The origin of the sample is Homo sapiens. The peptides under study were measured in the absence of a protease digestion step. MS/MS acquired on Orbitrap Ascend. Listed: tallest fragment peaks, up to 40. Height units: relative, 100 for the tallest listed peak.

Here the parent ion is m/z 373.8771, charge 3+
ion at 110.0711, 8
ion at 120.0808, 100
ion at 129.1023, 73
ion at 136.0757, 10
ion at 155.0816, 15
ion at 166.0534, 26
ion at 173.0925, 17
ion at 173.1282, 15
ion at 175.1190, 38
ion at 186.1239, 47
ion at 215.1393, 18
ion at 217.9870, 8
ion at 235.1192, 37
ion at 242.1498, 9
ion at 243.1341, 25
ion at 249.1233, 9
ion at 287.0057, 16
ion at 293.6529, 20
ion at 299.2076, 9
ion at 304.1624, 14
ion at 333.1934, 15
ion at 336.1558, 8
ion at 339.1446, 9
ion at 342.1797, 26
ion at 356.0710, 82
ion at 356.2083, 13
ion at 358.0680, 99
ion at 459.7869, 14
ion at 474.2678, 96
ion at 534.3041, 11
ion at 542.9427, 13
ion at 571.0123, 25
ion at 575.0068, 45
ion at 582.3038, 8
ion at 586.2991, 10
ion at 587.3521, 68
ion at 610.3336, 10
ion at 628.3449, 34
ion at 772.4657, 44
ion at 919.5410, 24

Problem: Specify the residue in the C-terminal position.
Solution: Arginine, symbol R.

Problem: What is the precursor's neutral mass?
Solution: Taking the proton mass 1.00728 off the m/z and then multiplying by 3 gives 1118.609 Da.

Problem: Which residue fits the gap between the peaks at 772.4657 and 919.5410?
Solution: The two peaks differ by 147.0753; this matches phenylalanine (F), residue mass 147.0684.

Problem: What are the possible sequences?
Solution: EAFGKIVAER (0.99)

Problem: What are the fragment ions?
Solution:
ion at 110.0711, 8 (?)
ion at 120.0808, 100 (imm F)
ion at 129.1023, 73 (?)
ion at 136.0757, 10 (?)
ion at 155.0816, 15 (?)
ion at 166.0534, 26 (?)
ion at 173.0925, 17 (a2)
ion at 173.1282, 15 (?)
ion at 175.1190, 38 (y1)
ion at 186.1239, 47 (?)
ion at 215.1393, 18 (?)
ion at 217.9870, 8 (?)
ion at 235.1192, 37 (?)
ion at 242.1498, 9 (?)
ion at 243.1341, 25 (?)
ion at 249.1233, 9 (?)
ion at 287.0057, 16 (?)
ion at 293.6529, 20 (?)
ion at 299.2076, 9 (internal GKI)
ion at 304.1624, 14 (y2)
ion at 333.1934, 15 (internal FGK)
ion at 336.1558, 8 (?)
ion at 339.1446, 9 (?)
ion at 342.1797, 26 (?)
ion at 356.0710, 82 (?)
ion at 356.2083, 13 (?)
ion at 358.0680, 99 (?)
ion at 459.7869, 14 (?)
ion at 474.2678, 96 (y4)
ion at 534.3041, 11 (?)
ion at 542.9427, 13 (?)
ion at 571.0123, 25 (?)
ion at 575.0068, 45 (?)
ion at 582.3038, 8 (?)
ion at 586.2991, 10 (?)
ion at 587.3521, 68 (y5)
ion at 610.3336, 10 (?)
ion at 628.3449, 34 (b6-18)
ion at 772.4657, 44 (y7)
ion at 919.5410, 24 (y8)

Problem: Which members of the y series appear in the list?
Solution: y1, y2, y4, y5, y7 and y8.

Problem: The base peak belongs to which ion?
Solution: Peak at m/z 120.0808, assigned imm F: the immonium ion of phenylalanine.